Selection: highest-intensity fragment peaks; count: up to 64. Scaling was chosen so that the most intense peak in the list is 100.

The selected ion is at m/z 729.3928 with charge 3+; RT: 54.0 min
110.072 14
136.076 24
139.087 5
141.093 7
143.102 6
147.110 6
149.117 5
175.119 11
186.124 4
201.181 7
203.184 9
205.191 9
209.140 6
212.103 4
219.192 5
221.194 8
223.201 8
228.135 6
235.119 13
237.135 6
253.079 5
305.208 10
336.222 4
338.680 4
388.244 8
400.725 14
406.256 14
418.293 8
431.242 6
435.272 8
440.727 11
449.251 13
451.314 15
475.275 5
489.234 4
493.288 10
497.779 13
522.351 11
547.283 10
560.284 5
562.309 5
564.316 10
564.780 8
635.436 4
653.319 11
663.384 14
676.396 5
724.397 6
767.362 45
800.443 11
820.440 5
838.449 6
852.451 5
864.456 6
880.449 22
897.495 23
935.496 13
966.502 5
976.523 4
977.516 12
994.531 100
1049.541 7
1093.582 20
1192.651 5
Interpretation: (+304.21)-TSC(+57.02)NLNVVPPHVEFLR 99%
Modified residues: an iTRAQ 8-plex tag on the N-terminus and carbamidomethylation on C3
Calculated mass: 2185.1621 Da
Precursor error: -2.5 ppm
Intensity explained: 44%
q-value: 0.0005
Measured neutral mass: 2185.157 Da
Stretches of unproven order: N6-V8, F14-L15
Labelled peaks:
  110.072 immonium H
  175.119 y1
  209.140 int(HV-CO)
  228.135 int(NL)
  235.119 int(PH)
  237.135 int(HV)
  400.725 y6++
  406.256 b1
  431.242 int(VPPH)
  435.272 y3
  449.251 y7++
  493.288 b2
  497.779 y8++
  547.283 y4-NH3
  560.284 int(PPHVE)
  564.316 y4
  653.319 b3
  663.384 y5
  767.362 b4
  800.443 y6
  838.449 y14-H2O++
  852.451 a5
  880.449 b5
  897.495 y7
  977.516 y8-NH3

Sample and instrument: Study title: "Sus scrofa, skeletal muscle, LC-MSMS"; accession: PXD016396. The material is from Sus scrofa domesticus. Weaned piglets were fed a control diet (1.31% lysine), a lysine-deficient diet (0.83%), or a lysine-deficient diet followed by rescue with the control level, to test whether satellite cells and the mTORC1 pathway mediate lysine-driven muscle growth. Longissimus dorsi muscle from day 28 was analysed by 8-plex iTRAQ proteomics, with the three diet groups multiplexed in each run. Recorded for this sample: run type: fraction series; strain: Duroc x Landrace x Large White crossbred; material: longissimus dorsi skeletal muscle; multiplexed diets: control (1.31% lysine), lysine deficiency (0.83% lysine), lysine rescue, pooled reference; fraction: 10. Digestion: trypsin. Which instrument and fragmentation? Orbitrap Fusion and HCD.